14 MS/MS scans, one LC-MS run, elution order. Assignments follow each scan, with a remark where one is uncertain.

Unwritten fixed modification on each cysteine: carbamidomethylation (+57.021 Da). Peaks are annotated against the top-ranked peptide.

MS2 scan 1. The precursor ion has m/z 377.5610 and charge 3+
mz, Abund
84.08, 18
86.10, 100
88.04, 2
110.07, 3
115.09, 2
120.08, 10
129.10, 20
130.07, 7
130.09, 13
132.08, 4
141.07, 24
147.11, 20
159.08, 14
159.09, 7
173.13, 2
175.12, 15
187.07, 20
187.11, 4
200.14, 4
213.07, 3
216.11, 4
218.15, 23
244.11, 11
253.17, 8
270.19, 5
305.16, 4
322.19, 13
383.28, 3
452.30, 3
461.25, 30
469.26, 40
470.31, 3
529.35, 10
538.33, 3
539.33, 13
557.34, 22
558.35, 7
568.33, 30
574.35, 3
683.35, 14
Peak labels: Imm-K-NH3 at 84.08, Imm-L/I at 86.10, y1-H2O at 129.10, y1-NH3 at 130.09, y1 at 147.11, Imm-W at 159.09, y2-H2O at 200.14, internal GW-CO at 216.11, y2 at 218.15, internal GW at 244.11, b2-NH3 at 253.17, b2 at 270.19, b3 at 383.28, b4-H2O at 452.30, y4 at 461.25, b4 at 470.31, a5 at 529.35, b5-H2O at 539.33, b5 at 557.34
Putative peptide: LRLSSIGWAK (confident)
Intensity explained: 58% | Observed mass: 1129.661 Da

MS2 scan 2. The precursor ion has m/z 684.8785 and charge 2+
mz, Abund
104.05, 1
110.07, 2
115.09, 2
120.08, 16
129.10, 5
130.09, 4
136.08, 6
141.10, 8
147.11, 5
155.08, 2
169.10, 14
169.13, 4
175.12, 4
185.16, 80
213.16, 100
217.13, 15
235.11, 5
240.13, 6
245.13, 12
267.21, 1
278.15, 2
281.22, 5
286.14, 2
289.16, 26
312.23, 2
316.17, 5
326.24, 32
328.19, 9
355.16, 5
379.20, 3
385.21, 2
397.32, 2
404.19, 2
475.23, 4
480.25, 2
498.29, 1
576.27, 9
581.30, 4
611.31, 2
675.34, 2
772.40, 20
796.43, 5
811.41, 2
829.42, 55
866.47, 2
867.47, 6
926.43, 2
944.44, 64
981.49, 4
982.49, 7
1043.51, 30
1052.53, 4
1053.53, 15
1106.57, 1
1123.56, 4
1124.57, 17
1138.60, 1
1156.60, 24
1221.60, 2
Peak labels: internal GP at 155.08, y1 at 175.12, a2 at 185.16, b2 at 213.16, y3 at 289.16, internal VLV at 312.23, b3 at 326.24, internal LVD at 328.19, internal LVDG at 385.21, y4 at 404.19, y5 at 475.23, y6 at 576.27, y7 at 675.34, y8 at 772.40, y9-H2O at 811.41, y9 at 829.42, y10-H2O at 926.43, y10 at 944.44, y11 at 1043.51, y12 at 1156.60
Putative peptide: IVLVDGPVTADGGR (confident)
Intensity explained: 69% | Observed mass: 1367.742 Da
Probably co-isolated: FPAADATLTTTMK, 2+, precursor 684.35. Ions: y1 at 147.11, b2 at 245.13, y2 at 278.15, b3 at 316.17, y3 at 379.20, y4 at 480.25, y5 at 581.30, y8 at 866.47, y9 at 981.49, y10 at 1052.53, y11 at 1123.56

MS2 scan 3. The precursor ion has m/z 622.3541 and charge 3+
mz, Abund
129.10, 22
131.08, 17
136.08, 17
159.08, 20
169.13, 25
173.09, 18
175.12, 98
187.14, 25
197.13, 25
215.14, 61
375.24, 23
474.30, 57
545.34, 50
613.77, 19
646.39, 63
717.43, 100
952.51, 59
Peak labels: internal AT at 173.09, y1 at 175.12, a2 at 187.14, b2-H2O at 197.13, b2 at 215.14, y3 at 375.24, y4 at 474.30, y5 at 545.34, y6 at 646.39, y7 at 717.43, b9 at 952.51
Putative peptide: ITITSHLDAPVATAVTVR (probable)
Intensity explained: 83% | Observed mass: 1864.040 Da

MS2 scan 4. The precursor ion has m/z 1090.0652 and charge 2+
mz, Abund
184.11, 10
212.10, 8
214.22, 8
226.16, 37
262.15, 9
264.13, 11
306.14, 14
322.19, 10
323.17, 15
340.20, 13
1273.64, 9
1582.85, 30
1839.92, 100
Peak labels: a2 at 184.11, b2 at 212.10, internal PK at 226.16, y2 at 262.15, b3-H2O at 322.19, b3-NH3 at 323.17, b3 at 340.20, y11 at 1273.64, y14 at 1582.85, y16 at 1839.92
Putative peptide: NPKPCPVLEVIEQGQVESR (probable)
Intensity explained: 88% | Observed mass: 2178.116 Da

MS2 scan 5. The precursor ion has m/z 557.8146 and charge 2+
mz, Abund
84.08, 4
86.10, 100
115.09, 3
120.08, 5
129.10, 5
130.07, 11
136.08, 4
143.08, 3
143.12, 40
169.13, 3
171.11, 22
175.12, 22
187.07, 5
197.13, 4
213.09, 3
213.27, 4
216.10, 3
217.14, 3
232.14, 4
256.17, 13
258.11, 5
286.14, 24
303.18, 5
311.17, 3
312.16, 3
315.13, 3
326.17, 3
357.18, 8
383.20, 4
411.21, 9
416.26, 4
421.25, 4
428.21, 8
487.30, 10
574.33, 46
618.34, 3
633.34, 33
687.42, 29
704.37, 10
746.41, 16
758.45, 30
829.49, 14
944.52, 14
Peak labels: Imm-L/I at 86.10, internal AA-CO at 115.09, internal AA at 143.08, a2 at 143.12, b2 at 171.11, y1 at 175.12, internal DA at 187.07, y2 at 232.14, internal AAL at 256.17, internal DAA at 258.11, b3 at 286.14, y3 at 303.18, b4 at 357.18, y4 at 416.26, b5 at 428.21, y5 at 487.30, y6 at 574.33, y7 at 687.42, y8 at 758.45, y9 at 829.49, y10 at 944.52
Putative peptide: GLDAALSALAGR (confident)
Intensity explained: 75% | Observed mass: 1113.615 Da

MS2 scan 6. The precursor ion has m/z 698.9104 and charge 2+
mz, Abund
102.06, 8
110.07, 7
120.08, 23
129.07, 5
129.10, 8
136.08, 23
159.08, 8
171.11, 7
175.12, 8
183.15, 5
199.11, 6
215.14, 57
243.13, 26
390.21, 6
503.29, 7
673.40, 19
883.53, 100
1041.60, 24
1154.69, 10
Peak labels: a1 at 102.06, internal GA at 129.07, internal GT at 159.08, internal LG at 171.11, y1 at 175.12, internal TP at 199.11, a2 at 215.14, b2 at 243.13, y4 at 390.21, y5 at 503.29, y7 at 673.40, y9 at 883.53, y11 at 1041.60, y12 at 1154.69
Putative peptide: EILGTPIAVIGASR (confident)
Intensity explained: 81% | Observed mass: 1395.806 Da

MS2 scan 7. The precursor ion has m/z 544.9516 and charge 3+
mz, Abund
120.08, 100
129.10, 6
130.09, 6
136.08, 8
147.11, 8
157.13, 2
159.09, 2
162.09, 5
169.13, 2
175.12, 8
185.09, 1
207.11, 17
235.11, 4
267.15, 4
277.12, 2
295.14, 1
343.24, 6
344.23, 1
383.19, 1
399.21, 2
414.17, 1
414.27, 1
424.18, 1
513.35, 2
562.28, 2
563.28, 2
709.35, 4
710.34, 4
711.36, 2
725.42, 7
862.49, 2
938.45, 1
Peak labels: Imm-F at 120.08, y1-H2O at 129.10, y1-NH3 at 130.09, y1 at 147.11, a2 at 207.11, b2 at 235.11, internal FF-CO at 267.15, internal FE at 277.12, internal FF at 295.14, y3 at 343.24, y4 at 414.27, y5 at 513.35, y7 at 725.42, y8 at 862.49
Putative peptide: FSFFELHPDVAPVK (confident)
Intensity explained: 76% | Observed mass: 1631.833 Da

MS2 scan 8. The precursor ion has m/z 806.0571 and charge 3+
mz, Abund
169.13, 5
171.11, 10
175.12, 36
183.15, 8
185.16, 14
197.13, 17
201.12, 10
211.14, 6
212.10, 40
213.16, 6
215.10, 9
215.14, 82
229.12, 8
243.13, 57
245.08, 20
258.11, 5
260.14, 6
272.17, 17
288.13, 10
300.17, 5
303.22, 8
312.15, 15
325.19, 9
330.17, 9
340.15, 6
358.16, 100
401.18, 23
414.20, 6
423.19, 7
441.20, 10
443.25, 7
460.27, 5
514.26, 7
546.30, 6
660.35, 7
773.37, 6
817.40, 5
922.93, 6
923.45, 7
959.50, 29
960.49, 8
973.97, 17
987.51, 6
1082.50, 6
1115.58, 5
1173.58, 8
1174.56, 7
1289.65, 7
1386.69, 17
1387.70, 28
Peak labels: internal AV at 171.11, y1 at 175.12, internal DL-CO at 201.12, internal DV at 215.10, a2 at 215.14, internal DL at 229.12, b2 at 243.13, internal ED at 245.08, internal TW-CO at 260.14, internal TW at 288.13, a3 at 330.17, b3-H2O at 340.15, b3 at 358.16, y3 at 460.27, y5 at 660.35, y15²⁺ at 922.93, y8 at 959.50, y10 at 1173.58
Putative peptide: IEDLTWEQIDVDAVEAERER (probable)
Intensity explained: 55% | Observed mass: 2415.149 Da

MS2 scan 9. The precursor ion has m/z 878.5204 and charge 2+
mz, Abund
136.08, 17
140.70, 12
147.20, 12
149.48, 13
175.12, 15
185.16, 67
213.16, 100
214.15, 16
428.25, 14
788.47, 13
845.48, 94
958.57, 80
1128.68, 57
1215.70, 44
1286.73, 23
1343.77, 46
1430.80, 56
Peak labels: y1 at 175.12, a2 at 185.16, b2 at 213.16, y4-H2O at 428.25, y8 at 788.47, y9 at 845.48, y10 at 958.57, y12 at 1128.68, y13 at 1215.70, y14 at 1286.73, y15 at 1343.77, y16 at 1430.80
Putative peptide: IVISGASGLIGSALAASLR (likely); else IVISGASGLIGSALASALR (unlikely)
Observed mass: 1755.026 Da

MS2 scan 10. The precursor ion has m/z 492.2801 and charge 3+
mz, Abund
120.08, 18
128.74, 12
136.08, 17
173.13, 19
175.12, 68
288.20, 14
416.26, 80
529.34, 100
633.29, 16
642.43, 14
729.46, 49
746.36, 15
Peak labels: Imm-Y at 136.08, y1 at 175.12, y2 at 288.20, y3 at 416.26, y4 at 529.34, b6 at 633.29, y5 at 642.43, y6 at 729.46, b7 at 746.36
Putative peptide: SPYVDALSLLQLR (confident)
Intensity explained: 88% | Observed mass: 1473.818 Da

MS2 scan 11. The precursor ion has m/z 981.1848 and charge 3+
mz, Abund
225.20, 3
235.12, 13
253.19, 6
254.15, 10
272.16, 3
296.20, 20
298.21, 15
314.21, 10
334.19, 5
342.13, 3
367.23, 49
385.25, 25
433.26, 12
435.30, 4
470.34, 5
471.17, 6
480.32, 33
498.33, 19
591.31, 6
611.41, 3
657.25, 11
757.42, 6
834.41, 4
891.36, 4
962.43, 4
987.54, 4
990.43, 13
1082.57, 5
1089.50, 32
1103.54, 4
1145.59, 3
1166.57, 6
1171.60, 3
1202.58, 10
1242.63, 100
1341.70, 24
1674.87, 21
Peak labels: internal PH at 235.12, internal VVP at 296.20, b3 at 298.21, internal ILS at 314.21, internal PHV at 334.19, internal PED at 342.13, b4-H2O at 367.23, b4 at 385.25, internal PHVV at 433.26, a5 at 470.34, internal PEDE at 471.17, b5-H2O at 480.32, b5 at 498.33, y5 at 591.31, b6 at 611.41, internal PEDEW at 657.25, y8 at 834.41, y11 at 1145.59, y12 at 1242.63, y13 at 1341.70, y16 at 1674.87
Putative peptide: AILSLLPEDEWPHVVPPTLAGDVESTR (probable)
Intensity explained: 77% | Observed mass: 2940.533 Da

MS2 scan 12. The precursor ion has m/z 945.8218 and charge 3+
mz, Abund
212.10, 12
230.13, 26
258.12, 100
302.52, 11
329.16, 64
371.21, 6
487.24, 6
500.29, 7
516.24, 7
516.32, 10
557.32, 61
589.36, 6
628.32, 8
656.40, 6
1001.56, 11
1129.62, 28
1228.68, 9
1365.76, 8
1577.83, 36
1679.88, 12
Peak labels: a2 at 230.13, b2 at 258.12, b3 at 329.16, internal AWL at 371.21, y4 at 557.32, b5 at 628.32, y5 at 656.40, y8 at 1001.56, y9 at 1129.62, y10 at 1228.68, y11 at 1365.76, y13 at 1577.83
Putative peptide: AWAWLNASSAVTPDHVQTMLVPVWR (probable)
Intensity explained: 83% | Observed mass: 2834.444 Da

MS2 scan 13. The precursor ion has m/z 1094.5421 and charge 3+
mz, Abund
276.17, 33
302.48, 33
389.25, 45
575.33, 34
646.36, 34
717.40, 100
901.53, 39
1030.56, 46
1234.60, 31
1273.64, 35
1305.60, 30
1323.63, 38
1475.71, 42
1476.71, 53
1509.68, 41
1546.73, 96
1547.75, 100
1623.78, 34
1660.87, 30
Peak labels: y2 at 276.17, y3 at 389.25, y4 at 575.33, y5 at 646.36, y6 at 717.40, y8 at 901.53, y9 at 1030.56, y12 at 1273.64, b14-H2O at 1305.60, b14 at 1323.63, y14 at 1475.71, y14 13C at 1476.71, b15 at 1509.68, y15 at 1546.73, y15 13C at 1547.75
Putative peptide: VEHAAGILDDGSSAWLIADSGDAEALAAWLTR (probable)
Intensity explained: 86% | Observed mass: 3280.604 Da

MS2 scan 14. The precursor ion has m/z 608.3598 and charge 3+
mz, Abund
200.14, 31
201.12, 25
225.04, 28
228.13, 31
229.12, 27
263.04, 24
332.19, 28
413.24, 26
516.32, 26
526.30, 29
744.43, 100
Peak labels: a2 at 200.14, internal DL-CO at 201.12, b2 at 228.13, internal DL at 229.12, y3 at 332.19, y5 at 516.32, b5 at 526.30, y7 at 744.43
Putative peptide: NLQAVLVDLLDLAIQGK (probable)
Intensity explained: 79% | Observed mass: 1822.058 Da

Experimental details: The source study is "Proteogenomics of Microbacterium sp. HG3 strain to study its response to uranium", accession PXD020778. Organism of origin: Microbacterium sp. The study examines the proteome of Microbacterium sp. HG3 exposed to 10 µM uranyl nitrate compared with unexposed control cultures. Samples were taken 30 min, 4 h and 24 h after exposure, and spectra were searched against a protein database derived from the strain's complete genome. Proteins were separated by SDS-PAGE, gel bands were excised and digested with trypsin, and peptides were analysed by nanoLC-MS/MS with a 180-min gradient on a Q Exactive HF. The sample: strain: HG3. Enzymatic digestion was performed using trypsin. MS instrument: Q Exactive HF.